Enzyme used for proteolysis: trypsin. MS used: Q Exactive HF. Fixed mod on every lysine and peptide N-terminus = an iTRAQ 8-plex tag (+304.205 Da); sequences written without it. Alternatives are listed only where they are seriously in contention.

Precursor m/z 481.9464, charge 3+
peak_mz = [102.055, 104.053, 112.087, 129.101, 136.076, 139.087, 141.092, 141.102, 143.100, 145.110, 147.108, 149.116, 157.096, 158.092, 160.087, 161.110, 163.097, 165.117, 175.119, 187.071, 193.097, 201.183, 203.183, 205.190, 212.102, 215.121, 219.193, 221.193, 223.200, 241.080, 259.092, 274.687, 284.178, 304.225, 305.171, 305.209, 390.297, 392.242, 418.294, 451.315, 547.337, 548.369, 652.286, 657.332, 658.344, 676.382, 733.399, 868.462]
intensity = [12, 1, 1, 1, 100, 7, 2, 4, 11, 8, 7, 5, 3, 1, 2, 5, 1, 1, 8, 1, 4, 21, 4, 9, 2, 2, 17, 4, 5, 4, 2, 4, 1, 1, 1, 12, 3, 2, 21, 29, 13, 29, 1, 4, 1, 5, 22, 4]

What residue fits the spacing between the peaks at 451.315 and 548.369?
Delta = 97.054; match: proline (P) (residue mass 97.053).

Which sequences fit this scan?
LEEGYPK - 99%

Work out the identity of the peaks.
- 102.055: immonium E
- 136.076: immonium Y
- 187.071: internal EG
- 241.080: internal EE-H2O
- 259.092: internal EE
- 274.687: y(2)++
- 305.209: tag ion
- 390.297: a(1)
- 418.294: b(1)
- 451.315: y(1)
- 547.337: b(2)
- 548.369: y(2)
- 676.382: b(3)
- 733.399: b(4)

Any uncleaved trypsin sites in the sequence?
Missed sites: 0.

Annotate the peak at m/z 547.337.
m/z 547.337 represents b(2), namely the first 2 residues (LE), charge 1+.

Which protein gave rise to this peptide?
Hemopexin (A0A3Q1EJR0), residues 148 to 154.

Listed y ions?
y1 and y2.